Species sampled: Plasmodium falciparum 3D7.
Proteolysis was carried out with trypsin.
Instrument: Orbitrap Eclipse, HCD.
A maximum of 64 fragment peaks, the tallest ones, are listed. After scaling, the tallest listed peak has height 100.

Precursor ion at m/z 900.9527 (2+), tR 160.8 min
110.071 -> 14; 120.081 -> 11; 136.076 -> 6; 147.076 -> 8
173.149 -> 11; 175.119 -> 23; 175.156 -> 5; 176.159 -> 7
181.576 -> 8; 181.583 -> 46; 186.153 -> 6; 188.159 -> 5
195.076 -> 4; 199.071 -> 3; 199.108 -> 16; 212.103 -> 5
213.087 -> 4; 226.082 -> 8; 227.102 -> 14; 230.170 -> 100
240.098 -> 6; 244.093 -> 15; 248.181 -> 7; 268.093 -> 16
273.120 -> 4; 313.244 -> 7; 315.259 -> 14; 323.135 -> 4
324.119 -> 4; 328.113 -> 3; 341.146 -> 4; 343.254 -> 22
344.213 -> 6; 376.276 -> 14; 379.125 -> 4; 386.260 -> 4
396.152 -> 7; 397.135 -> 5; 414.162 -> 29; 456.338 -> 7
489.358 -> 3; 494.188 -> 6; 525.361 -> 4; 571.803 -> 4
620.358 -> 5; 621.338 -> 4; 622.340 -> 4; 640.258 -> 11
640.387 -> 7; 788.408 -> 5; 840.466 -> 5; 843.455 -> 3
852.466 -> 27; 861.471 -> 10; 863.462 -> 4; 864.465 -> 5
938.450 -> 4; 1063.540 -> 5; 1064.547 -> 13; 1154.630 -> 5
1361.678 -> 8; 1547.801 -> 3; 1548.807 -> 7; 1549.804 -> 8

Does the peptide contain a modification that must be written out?
Yes, it carries a TMT 6/10/11-plex tag on the N-terminus and phosphorylation on S3.

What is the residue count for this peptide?
Residues: 13.

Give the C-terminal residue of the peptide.
The residue is arginine (R).

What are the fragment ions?
175.119 -> y1, 621.338 -> y5, 863.462 -> y7, 1063.540 -> y9, 343.254 -> b1, 456.338 -> b2, 938.450 -> b6, 273.120 -> y2-NH3, 525.361 -> b3-H3PO4, 640.387 -> b4-H3PO4, 840.466 -> b6-H3PO4, 315.259 -> a1, 120.081 -> Imm-F, 230.170 -> whole tag

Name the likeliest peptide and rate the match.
{"(+229.16)-LIS(+79.97)DAELEAIFDR": "high"}

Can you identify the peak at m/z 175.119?
That's y1 at m/z 175.119, in other words the last residue (R), charge 1+.

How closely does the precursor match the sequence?
Theory gives m/z 900.9527; the error is then 0.0 ppm.